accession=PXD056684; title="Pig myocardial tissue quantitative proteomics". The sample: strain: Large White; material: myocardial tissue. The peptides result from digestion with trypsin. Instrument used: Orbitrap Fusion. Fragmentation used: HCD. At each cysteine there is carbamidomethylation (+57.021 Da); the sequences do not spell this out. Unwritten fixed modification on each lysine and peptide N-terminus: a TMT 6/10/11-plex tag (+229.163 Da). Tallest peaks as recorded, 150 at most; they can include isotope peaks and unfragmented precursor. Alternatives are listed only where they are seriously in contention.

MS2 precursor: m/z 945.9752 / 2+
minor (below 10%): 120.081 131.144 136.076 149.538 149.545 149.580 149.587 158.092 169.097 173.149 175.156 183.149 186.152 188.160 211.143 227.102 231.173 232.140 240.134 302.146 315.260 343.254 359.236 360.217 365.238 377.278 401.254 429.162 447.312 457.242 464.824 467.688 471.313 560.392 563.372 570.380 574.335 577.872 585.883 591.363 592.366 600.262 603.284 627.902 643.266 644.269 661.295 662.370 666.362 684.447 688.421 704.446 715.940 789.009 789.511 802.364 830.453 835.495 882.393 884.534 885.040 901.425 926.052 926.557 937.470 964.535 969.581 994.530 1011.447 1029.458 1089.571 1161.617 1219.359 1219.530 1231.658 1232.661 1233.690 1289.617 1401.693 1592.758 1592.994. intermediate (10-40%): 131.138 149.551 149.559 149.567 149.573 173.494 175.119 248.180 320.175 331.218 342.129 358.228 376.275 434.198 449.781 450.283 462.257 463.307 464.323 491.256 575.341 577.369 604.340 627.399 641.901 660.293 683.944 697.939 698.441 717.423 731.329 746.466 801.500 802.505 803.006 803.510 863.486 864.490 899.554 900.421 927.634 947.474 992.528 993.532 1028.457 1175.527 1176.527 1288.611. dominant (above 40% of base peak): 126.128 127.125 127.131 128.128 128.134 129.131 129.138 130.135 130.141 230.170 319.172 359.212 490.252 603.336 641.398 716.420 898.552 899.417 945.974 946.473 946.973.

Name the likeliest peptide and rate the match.
EMLLFEPAAPEDSGR
P(correct): 0.99
Alternative assignments: nothing close

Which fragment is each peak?
120.081 [Imm-F]; 126.128 [reporter]; 127.125 [reporter]; 127.131 [reporter]; 128.128 [reporter]; 128.134 [reporter]; 129.131 [reporter]; 129.138 [reporter]; 130.135 [reporter]; 130.141 [reporter]; 131.138 [reporter]; 131.144 [reporter]; 158.092 [y1-NH3]; 169.097 [int. PA]; 175.119 [y1]; 227.102 [int. EP]; 230.170 [cleaved tag]; 231.173 [cleaved tag isotope]; 232.140 [y2]; 240.134 [int. PAA]; 302.146 [y3-NH3]; 319.172 [y3]; 320.175 [y3 isotope]; 331.218 [a1]; 342.129 [int. PED]; 359.212 [b1]; 360.217 [b1 isotope]; 429.162 [int. PEDS]; 434.198 [y4]; 462.257 [a2]; 490.252 [b2]; 491.256 [b2 isotope]; 575.341 [a3]; 603.336 [b3]; 604.340 [b3 isotope]; 643.266 [y6-NH3]; 644.269 [y6-NH3 isotope]; 660.293 [y6]; 661.295 [y6 isotope]; 688.421 [a4]; 716.420 [b4]; 717.423 [b4 isotope]; 731.329 [y7]; 802.364 [y8]; 835.495 [a5]; 863.486 [b5]; 864.490 [b5 isotope]; 882.393 [y9-NH3]; 899.417 [y9]; 900.421 [y9 isotope]; 901.425 [y9 2nd isotope]; 937.470 [p-NH3²⁺]; 945.974 [p²⁺]; 946.473 [p²⁺ isotope]; 946.973 [p²⁺ 2nd isotope]; 947.474 [p²⁺ 3rd isotope]; 964.535 [a6]; 992.528 [b6]; 993.532 [b6 isotope]; 994.530 [b6 2nd isotope]; 1028.457 [y10]; 1029.458 [y10 isotope]; 1089.571 [b7]; 1175.527 [y11]; 1176.527 [y11 isotope]; 1231.658 [b9]; 1232.661 [b9 isotope]; 1288.611 [y12]; 1289.617 [y12 isotope]; 1401.693 [y13]
Probably mixed in: QLVKPEQLPIYTAPPLQSK, charge 3, m/z 946.57; its peaks: 376.275 [y1]; 463.307 [y2]; 471.313 [b2]; 570.380 [b3]; 591.363 [y3]; 704.446 [y4]; 801.500 [y5]; 898.552 [y6]; 927.634 [b4]